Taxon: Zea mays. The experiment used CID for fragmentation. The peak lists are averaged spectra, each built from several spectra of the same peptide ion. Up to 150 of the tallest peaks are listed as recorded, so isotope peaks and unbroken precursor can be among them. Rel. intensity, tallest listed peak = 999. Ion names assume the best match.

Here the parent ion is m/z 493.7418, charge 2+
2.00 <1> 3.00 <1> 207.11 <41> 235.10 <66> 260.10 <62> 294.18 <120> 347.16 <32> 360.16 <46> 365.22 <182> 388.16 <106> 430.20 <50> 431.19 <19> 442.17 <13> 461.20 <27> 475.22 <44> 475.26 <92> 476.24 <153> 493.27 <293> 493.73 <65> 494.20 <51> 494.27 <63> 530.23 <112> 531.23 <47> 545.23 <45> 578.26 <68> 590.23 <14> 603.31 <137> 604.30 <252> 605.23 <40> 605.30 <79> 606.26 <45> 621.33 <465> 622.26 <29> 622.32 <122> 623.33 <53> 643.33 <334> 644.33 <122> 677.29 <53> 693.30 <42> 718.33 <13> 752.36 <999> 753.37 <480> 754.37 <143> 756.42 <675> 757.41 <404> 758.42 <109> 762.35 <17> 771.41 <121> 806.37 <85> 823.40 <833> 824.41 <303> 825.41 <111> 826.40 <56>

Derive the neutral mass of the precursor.
Neutral mass = 2 × (m/z − 1.00728) = 985.469 Da.

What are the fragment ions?
y2 +FK (294.18), y3 +A (365.22), y5 +QQ (621.33), y6 +M (752.36), y7 +A (823.40), b2 +YA (235.10), b5 +MQQ (622.26), b6 +A (693.30), y4-H2O (475.26), y4-NH3 (476.24), y5-NH3 (604.30), y7-NH3 (806.37), b5-NH3 (605.23), a2 (207.11), p++ (493.73), internal MQ (260.10), internal QAF (347.16), internal MQQ (388.16), internal QQAF (475.22), y5-NH3 isotope (605.30), y5 isotope (622.32), y5 2nd isotope (623.33), y6 isotope (753.37), y6 2nd isotope (754.37), y7 isotope (824.41), y7 2nd isotope (825.41), y7 3rd isotope (826.40)

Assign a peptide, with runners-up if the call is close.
{"YAMQQAFK": "high, 99%"}

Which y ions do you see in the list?
y2, y3, y5, y6 and y7.

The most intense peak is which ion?
m/z 752.36 represents y6, namely the last 6 residues (MQQAFK), charge 1+.